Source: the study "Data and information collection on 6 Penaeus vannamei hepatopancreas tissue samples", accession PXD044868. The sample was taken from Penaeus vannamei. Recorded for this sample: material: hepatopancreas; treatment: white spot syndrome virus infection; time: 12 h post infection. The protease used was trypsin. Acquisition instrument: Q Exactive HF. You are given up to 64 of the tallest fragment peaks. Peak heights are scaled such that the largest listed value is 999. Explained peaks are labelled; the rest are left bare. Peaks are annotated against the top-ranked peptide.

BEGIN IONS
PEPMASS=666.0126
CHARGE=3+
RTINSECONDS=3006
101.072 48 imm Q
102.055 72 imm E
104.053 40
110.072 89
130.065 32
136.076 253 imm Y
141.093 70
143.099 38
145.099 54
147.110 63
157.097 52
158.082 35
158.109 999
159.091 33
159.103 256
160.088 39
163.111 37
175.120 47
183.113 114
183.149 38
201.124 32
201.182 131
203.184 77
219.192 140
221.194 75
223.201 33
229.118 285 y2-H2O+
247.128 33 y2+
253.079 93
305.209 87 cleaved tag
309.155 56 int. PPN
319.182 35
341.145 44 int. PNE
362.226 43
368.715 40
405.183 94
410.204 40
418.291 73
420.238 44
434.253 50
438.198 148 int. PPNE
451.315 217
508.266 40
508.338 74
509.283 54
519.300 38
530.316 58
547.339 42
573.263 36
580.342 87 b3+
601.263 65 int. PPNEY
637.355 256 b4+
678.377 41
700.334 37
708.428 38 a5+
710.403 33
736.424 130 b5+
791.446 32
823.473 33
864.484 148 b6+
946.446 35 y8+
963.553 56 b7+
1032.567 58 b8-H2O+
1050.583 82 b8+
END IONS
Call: (itraq8)-GFAGVQVSPPNEYVEV 0.90
PTMs: an iTRAQ 8-plex tag on the N-terminus; Chemical formula: C84[13C]7H138N21[15N]O28; Calculated mass: 1995.0256 Da; Precursor error: -4.8 ppm; Explained intensity: 34%; Backbone bonds with an ion: 7 of 15; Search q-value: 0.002; Peptide ends: one end was not made by the enzyme; Order not shown by the fragments: G1-A3, P9-V14, E15-V16